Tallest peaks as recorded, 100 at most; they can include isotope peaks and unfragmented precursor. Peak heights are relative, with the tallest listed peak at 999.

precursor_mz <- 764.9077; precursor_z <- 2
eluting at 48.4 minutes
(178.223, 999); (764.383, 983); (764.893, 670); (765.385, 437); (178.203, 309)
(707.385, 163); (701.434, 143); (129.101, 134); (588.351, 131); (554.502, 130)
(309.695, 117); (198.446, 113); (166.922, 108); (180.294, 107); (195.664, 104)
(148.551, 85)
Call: VGADDQK(gg)IAAGTLR
Reliability: low, 60%
Assigned peaks: y(7) at 701.43 | a(2) at 129.10 | y(6) at 588.35

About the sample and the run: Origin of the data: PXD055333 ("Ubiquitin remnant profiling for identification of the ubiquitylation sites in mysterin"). The sample under study is from Homo sapiens. The sample: strain: HEK293T; material: cells; genotype: mysterin wild type overexpression; extract: K-ε-GG ubiquitin remnant peptide enrichment. The proteins underwent trypsin digestion. Acquisition: HCD on Orbitrap Fusion Lumos.